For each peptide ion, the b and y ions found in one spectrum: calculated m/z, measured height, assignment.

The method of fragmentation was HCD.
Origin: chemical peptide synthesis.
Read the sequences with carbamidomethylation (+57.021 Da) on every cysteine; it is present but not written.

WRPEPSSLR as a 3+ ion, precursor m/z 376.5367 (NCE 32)
175.12|56 [y1]
220.62|1 [b3^2]
280.16|15 [y5^2]
285.15|4 [b4^2]
288.20|16 [y2]
333.67|4 [b5^2]
343.19|46 [b2]
375.24|56 [y3]
440.24|7 [b3]
462.27|100 [y4]
471.26|26 [y8^2]
559.32|59 [y5]
569.28|61 [b4]
688.36|4 [y6]
785.42|5 [y7]

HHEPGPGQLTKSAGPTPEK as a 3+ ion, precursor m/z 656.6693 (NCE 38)
147.11|75 [y1]
275.13|100 [b2]
276.16|10 [y2]
356.66|14 [b7^2]
373.21|89 [y3]
404.17|35 [b3]
420.69|17 [b8^2]
474.26|10 [y4]
558.24|10 [b5]
628.33|20 [y6]
657.36|18 [y13^2]
699.37|17 [y7]
705.88|11 [y14^2]
712.32|14 [b7]
734.39|28 [y15^2]
782.92|33 [y16^2]
786.40|64 [y8]
840.37|14 [b8]
1015.54|33 [y10]
1128.63|12 [y11]

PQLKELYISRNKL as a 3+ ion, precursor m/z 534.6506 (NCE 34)
132.10|100 [y1]
226.12|66 [b2]
260.20|7 [y2]
309.19|3 [y5^2]
339.20|19 [b3]
355.22|9 [b6^2]
365.73|6 [y6^2]
374.24|4 [y3]
436.75|7 [b7^2]
447.26|11 [y7^2]
467.30|8 [b4]
530.34|7 [y4]
568.33|4 [y9^2]
596.34|18 [b5]
617.37|92 [y5]
632.37|26 [y10^2]
671.88|6 [b11^2]
688.92|18 [y11^2]
709.42|13 [b6]
730.46|65 [y6]
735.92|12 [b12^2]
752.95|6 [y12^2]
872.49|9 [b7]
893.52|42 [y7]
1006.60|18 [y8]
1135.65|15 [y9]
1263.74|6 [y10]

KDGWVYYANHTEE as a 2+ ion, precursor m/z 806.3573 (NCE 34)
148.06|29 [y1]
244.13|100 [b2]
301.15|31 [b3]
378.15|18 [y3]
487.23|33 [b4]
515.21|89 [y4]
586.30|62 [b5]
617.79|27 [b10^2]
629.25|42 [y5]
668.31|20 [b11^2]
700.29|40 [y6]
732.83|11 [b12^2]
749.36|49 [b6]
863.35|40 [y7]
912.43|16 [b7]
983.46|20 [b8]
1026.42|40 [y8]
1097.51|42 [b9]
1125.48|18 [y9]
1234.56|9 [b10]

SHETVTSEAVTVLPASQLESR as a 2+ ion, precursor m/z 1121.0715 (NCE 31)
175.12|5 [y1]
225.10|67 [b2]
262.15|15 [y2]
354.14|55 [b3]
391.19|5 [y3]
455.19|40 [b4]
504.28|5 [y4]
554.26|30 [b5]
632.34|3 [y5]
655.30|18 [b6]
719.37|7 [y6]
742.34|7 [b7]
790.41|4 [y7]
871.38|19 [b8]
887.46|100 [y8]
942.42|35 [b9]
1000.54|52 [y9]
1041.48|27 [b10]
1077.56|1 [y20^2]
1099.61|21 [y10]
1142.53|8 [b11]
1200.66|60 [y11]
1241.60|8 [b12]
1299.73|31 [y12]
1354.68|11 [b13]
1370.76|34 [y13]
1499.81|15 [y14]
1586.84|24 [y15]
1687.89|38 [y16]
1786.95|7 [y17]
1888.00|9 [y18]

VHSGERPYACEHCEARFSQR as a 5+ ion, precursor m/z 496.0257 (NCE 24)
237.13|100 [b2]
382.71|33 [y6^2]
527.25|50 [y8^2]
595.78|33 [y9^2]
604.26|17 [y14^3]

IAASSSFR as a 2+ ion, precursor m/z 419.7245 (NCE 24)
175.12|1 [y1]
185.13|45 [b2]
256.17|6 [b3]
409.22|2 [y3]
496.25|10 [y4]
583.28|26 [y5]
654.32|100 [y6]
725.36|53 [y7]

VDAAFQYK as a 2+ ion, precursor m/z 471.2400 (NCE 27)
147.11|4 [y1]
215.10|82 [b2]
286.14|22 [b3]
310.18|19 [y2]
357.18|3 [b4]
364.19|2 [y6^2]
438.23|10 [y3]
585.30|41 [y4]
656.34|32 [y5]
727.38|100 [y6]
842.40|80 [y7]

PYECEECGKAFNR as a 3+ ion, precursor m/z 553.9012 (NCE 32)
175.12|23 [y1]
261.12|23 [b2]
289.16|7 [y2]
390.17|11 [b3]
426.71|18 [y7^2]
436.23|19 [y3]
491.23|10 [y8^2]
507.27|59 [y4]
555.75|7 [y9^2]
635.36|6 [y5]
635.77|63 [y10^2]
679.24|10 [b5]
692.38|24 [y6]
700.29|86 [y11^2]
781.82|100 [y12^2]
808.28|9 [b6]
852.41|26 [y7]
981.46|18 [y8]
1110.50|15 [y9]
1270.53|6 [y10]

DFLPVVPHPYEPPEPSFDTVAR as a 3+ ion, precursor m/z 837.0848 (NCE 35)
175.12|17 [y1]
246.16|2 [y2]
263.10|100 [b2]
345.22|2 [y3]
376.19|10 [b3]
446.27|20 [y4]
446.73|25 [y8^2]
473.24|2 [b4]
559.78|5 [y10^2]
561.30|6 [y5]
608.30|63 [y11^2]
708.37|7 [y6]
795.40|10 [y7]
802.88|8 [y14^2]
871.41|5 [y15^2]
892.45|48 [y8]
919.94|15 [y16^2]
969.47|4 [y17^2]
1019.01|1 [y18^2]
1021.49|6 [y9]
1067.53|25 [y19^2]
1118.55|10 [y10]
1215.60|30 [y11]
1294.65|1 [b11]
1344.64|2 [y12]
1604.76|2 [y14]

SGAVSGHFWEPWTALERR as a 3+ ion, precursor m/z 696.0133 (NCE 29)
145.06|9 [b2]
166.11|15 [y2^2]
175.12|10 [y1]
216.10|42 [b3]
287.18|11 [y4^2]
315.17|7 [b4]
331.22|4 [y2]
373.22|3 [y6^2]
402.20|4 [b5]
459.22|2 [b6]
514.79|21 [y8^2]
573.35|2 [y4]
579.31|7 [y9^2]
596.28|6 [b7]
672.35|22 [y10^2]
743.35|6 [b8]
745.43|2 [y6]
745.88|34 [y11^2]
814.41|21 [y12^2]
842.92|39 [y13^2]
886.44|100 [y14^2]
929.43|3 [b9]
935.97|22 [y15^2]
971.49|6 [y16^2]
1000.00|2 [y17^2]
1028.56|4 [y8]
1058.47|7 [b10]
1755.81|1 [b16]

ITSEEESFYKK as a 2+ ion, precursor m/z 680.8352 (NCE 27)
147.11|12 [y1]
215.14|42 [b2]
275.21|10 [y2]
302.17|2 [b3]
431.21|3 [b4]
438.27|5 [y3]
465.73|2 [y7^2]
530.25|6 [y8^2]
560.26|2 [b5]
573.77|65 [y9^2]
585.34|4 [y4]
624.29|82 [y10^2]
689.30|2 [b6]
801.41|16 [y6]
923.40|2 [b8]
930.46|27 [y7]
1059.50|18 [y8]
1086.46|2 [b9]
1146.53|100 [y9]
1247.58|29 [y10]